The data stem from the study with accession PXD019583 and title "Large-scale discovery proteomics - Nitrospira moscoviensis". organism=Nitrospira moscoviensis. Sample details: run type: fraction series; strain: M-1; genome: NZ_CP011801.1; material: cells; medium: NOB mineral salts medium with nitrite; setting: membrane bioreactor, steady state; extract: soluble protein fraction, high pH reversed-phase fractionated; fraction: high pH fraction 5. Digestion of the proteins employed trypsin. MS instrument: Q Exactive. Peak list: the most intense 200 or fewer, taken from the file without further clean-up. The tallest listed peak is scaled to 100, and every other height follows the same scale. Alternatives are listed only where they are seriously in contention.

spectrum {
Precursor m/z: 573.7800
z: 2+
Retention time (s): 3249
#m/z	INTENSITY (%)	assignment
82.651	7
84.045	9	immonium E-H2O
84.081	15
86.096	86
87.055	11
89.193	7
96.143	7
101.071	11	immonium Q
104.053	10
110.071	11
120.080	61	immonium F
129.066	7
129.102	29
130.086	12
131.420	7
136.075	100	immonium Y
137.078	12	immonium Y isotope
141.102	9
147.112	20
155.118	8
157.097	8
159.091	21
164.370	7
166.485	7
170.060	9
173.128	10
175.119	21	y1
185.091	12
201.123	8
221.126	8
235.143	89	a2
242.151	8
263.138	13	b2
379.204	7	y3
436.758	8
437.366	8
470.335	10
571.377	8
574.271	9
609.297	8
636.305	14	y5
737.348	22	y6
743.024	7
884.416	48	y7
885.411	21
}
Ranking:
* YVFTEQGFR	firm, 99%
Molecular formula: C54H75N13O15; Calculated mass: 1145.5506 Da; Precursor mass error: -4.5 ppm; Backbone bonds with an ion: 5 of 8; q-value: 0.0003; Taxon: Nitrospira moscoviensis